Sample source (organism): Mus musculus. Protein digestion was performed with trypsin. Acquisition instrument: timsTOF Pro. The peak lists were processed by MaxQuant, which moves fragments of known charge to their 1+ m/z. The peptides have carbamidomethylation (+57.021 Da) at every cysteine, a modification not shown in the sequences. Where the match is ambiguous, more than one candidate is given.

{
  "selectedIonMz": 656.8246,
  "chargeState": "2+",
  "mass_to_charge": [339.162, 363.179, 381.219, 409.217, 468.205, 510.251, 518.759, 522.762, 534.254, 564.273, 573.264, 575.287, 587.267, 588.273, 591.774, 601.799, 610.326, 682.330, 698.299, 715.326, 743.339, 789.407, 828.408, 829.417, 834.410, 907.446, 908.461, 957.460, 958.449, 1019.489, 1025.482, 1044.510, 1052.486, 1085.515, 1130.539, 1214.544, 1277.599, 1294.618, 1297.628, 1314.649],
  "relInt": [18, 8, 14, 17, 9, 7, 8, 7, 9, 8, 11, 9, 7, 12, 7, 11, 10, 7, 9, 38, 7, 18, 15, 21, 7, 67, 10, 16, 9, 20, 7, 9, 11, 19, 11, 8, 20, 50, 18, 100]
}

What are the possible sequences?
  QVQEIQSHMGR 0.99

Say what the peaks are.
339.16 b3-NH3, 363.18 y3, 468.21 b4-NH3, 534.25 y9-H2O++, 587.27 y5, 698.30 y6-NH3, 715.33 y6, 828.41 y7, 957.46 y8, 1085.52 y9

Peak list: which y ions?
y3, y5, y6, y7, y8 and y9.

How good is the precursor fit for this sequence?
The error is -0.5 ppm relative to the theoretical m/z of 656.8250.

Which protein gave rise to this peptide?
Golgi SNAP receptor complex member 2 (Gosr2, O35166), residues 11 to 21.